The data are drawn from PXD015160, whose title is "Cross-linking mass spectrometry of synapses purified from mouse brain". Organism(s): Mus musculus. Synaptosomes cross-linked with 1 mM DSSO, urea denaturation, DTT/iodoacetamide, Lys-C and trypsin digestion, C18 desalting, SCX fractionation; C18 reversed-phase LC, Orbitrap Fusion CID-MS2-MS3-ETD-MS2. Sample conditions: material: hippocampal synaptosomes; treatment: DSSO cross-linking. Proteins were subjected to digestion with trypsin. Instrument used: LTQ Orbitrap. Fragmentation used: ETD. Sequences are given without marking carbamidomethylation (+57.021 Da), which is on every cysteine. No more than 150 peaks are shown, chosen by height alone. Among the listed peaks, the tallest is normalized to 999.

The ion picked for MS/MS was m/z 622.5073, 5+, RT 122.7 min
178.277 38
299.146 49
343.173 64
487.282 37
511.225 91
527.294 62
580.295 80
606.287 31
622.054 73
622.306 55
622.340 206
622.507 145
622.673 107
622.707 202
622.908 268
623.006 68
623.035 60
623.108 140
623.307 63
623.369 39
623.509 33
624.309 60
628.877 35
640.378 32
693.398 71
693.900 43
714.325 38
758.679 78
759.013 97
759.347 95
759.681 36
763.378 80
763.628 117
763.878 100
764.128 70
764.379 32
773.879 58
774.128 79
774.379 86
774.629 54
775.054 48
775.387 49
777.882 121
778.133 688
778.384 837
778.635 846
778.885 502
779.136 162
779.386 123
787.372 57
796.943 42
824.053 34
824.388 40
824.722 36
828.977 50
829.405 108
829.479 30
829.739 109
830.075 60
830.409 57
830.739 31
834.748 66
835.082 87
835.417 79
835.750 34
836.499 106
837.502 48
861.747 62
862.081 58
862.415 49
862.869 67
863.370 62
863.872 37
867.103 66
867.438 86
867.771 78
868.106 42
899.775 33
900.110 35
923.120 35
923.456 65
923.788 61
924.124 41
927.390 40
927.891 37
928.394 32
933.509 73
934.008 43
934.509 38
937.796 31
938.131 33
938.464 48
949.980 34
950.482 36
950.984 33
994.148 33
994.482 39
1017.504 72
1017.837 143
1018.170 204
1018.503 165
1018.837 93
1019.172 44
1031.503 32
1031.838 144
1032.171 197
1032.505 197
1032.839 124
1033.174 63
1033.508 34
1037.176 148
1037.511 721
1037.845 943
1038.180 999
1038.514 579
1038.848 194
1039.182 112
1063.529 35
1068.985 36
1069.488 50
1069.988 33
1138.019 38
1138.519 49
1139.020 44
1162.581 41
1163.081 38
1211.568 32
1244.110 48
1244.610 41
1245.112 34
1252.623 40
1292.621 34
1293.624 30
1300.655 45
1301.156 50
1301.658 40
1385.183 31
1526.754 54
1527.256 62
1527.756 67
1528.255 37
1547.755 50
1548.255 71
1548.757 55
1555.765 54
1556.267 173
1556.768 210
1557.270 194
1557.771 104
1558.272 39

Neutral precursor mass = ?
3107.500 Da = 5 × (m/z − 1.00728).

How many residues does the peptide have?
A total of 28 residues.

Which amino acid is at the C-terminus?
Lysine (K)

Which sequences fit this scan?
1. HGSDPLYTPEPDTCHELLGHVPLLADPK | 99%

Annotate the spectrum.
299.15 = c_3, 343.17 = z_3, 487.28 = z_9++, 511.23 = c_5, 527.29 = z_5, 606.29 = c_11++, 622.51 = precursor^5, 622.71 = precursor^5 M+1, 622.91 = precursor^5 M+2, 623.11 = precursor^5 M+3, 628.88 = z_12++, 640.38 = z_6, 693.40 = z_13++, 693.90 = z_13++ M+1, 714.33 = c_13++, 758.68 = c_20+++, 759.01 = c_20+++ M+1, 759.35 = c_20+++ M+2, 759.68 = c_20+++ M+3, 777.88 = precursor++++, 787.37 = c_7, 824.05 = c_22+++, 824.39 = c_22+++ M+1, 824.72 = c_22+++ M+2, 829.41 = z_22+++, 829.74 = z_22+++ M+1, 830.08 = z_22+++ M+2, 830.41 = z_22+++ M+3, 836.50 = z_8, 837.50 = z_8+H, 861.75 = c_23+++, 862.08 = c_23+++ M+1, 862.42 = c_23+++ M+2, 862.87 = c_15++, 863.37 = c_15++ M+1, 863.87 = c_15++ M+2, 867.10 = z_23+++, 867.44 = z_23+++ M+1, 867.77 = z_23+++ M+2, 868.11 = z_23+++ M+3, 923.12 = c_25+++, 923.46 = c_25+++ M+1, 923.79 = c_25+++ M+2, 924.12 = c_25+++ M+3, 927.39 = c_16++, 927.89 = c_16++ M+1, 928.39 = c_16++ M+2, 937.80 = z_25+++, 938.13 = z_25+++ M+1, 938.46 = z_25+++ M+2, 949.98 = z_17++, 950.48 = z_17++ M+1, 950.98 = z_17++ M+2, 1068.99 = c_19++, 1069.49 = c_19++ M+1, 1069.99 = c_19++ M+2, 1211.57 = c_11

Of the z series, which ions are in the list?
z3, z5, z6, z8, z9, z12, z13, z17, z22, z23 and z25.

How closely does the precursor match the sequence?
The m/z should be 622.5077 in theory, so the error is -0.7 ppm.